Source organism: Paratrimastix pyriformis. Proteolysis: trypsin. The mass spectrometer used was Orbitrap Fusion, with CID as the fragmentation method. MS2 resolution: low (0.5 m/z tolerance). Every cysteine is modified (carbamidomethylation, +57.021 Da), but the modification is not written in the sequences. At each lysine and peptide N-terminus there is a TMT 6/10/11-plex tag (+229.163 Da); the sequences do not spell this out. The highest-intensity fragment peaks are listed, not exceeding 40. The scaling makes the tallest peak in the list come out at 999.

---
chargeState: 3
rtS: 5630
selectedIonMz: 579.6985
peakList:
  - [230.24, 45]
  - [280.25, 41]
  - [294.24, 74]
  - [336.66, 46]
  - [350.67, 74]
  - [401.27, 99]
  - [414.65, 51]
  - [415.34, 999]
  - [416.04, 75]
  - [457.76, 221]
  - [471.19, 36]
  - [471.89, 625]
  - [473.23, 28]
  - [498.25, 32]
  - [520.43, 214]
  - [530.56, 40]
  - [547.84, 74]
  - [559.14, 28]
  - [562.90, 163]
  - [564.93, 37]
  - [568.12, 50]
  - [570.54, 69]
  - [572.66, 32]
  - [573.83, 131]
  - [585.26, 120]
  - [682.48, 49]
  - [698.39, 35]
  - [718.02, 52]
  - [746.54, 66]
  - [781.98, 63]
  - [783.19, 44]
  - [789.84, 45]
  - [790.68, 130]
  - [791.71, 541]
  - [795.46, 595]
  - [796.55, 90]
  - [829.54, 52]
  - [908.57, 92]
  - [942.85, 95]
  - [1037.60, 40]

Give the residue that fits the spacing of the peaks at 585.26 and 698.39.
The difference is 113.13, which corresponds to leucine or isoleucine (L/I), residue mass 113.08.

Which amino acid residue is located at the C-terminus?
Arginine, written R.

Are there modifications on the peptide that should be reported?
No reportable modification.

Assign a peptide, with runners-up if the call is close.
KIEIPLPNAGAR (0.99)

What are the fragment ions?
- b3^2+, 415.34
- b4^2+, 471.89
- y8, 795.46
- b5^2+, 520.43
- p-18^3+, 573.83
- y6, 585.26
- y9, 908.57
- y8 13C, 796.55
- b1^2+, 294.24
- b10^2+, 746.54
- b11^2+, 781.98
- b3, 829.54
- b9^2+, 718.02
- y10, 1037.60
- y5-17, 471.19
- y7, 698.39

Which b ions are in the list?
b1, b3, b4, b5, b9, b10 and b11.

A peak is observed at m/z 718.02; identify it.
Ion b9^2+ is the peak at m/z 718.02: the first 9 residues (KIEIPLPNA), charge 2+.

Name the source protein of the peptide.
26S proteasome regulatory subunit S10B B (PAPYR_4116, A0ABQ8UMN2), residues 298 to 309.

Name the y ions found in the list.
y6, y7, y8, y9 and y10.